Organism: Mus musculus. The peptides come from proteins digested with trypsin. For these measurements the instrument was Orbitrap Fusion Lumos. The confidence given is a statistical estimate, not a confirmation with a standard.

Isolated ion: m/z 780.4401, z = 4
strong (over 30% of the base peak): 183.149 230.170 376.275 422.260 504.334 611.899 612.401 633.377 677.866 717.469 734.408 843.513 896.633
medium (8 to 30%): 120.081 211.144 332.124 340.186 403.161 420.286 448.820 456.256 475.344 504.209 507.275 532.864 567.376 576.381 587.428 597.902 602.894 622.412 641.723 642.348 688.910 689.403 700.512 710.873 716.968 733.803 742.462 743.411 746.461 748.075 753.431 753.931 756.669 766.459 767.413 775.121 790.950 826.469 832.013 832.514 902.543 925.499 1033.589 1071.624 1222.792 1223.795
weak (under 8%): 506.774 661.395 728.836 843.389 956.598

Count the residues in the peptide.
22 residues long.

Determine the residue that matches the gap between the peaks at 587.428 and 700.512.
Observed difference: 113.084. Matching residue: leucine or isoleucine (L/I). Residue mass: 113.084.

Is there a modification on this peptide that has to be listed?
Yes; a TMT 6/10/11-plex tag on the N-terminus, a TMT 6/10/11-plex tag on K1, phosphorylation on S14 and a TMT 6/10/11-plex tag on K22.

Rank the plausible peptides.
1) (+229.16)-K(+229.16)LPVPASAPLETAS(+79.97)FDLPIEQK(+229.16) | 90%
2) (+229.16)-K(+229.16)LPVPASAPLET(+79.97)ASFDLPIEQK(+229.16) | 5%
Too few site-determining ions to place the modification firmly.

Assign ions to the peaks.
120.081 -> immonium F, 183.149 -> LP-CO internal, 211.144 -> LP internal, 230.170 -> whole tag, 340.186 -> PLE internal, 376.275 -> y1, 422.260 -> y5 2+, 448.820 -> b4 2+, 504.334 -> y2, 532.864 -> b6 2+, 567.376 -> b7-H2O 2+, 576.381 -> b7 2+, 587.428 -> b1, 602.894 -> b8-H2O 2+, 611.899 -> b8 2+, 612.401 -> b8 2+ 13C, 633.377 -> y3, 700.512 -> b2, 716.968 -> b10 2+, 717.469 -> b10 2+ 13C, 746.461 -> y4, 832.013 -> b12 2+, 832.514 -> b12 2+ 13C, 843.513 -> y5, 896.633 -> b4, 956.598 -> y6, 1071.624 -> y7, 1222.792 -> b8, 1223.795 -> b8 13C

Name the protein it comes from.
Cardiomyopathy-associated protein 5 (Cmya5, Q70KF4), residues 1742 to 1763.

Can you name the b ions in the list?
b1, b2, b4, b6, b7, b8, b10 and b12.

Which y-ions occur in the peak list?
y1, y2, y3, y4, y5, y6 and y7.

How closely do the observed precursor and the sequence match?
The deviation from the calculated m/z of 780.4407 is -0.7 ppm.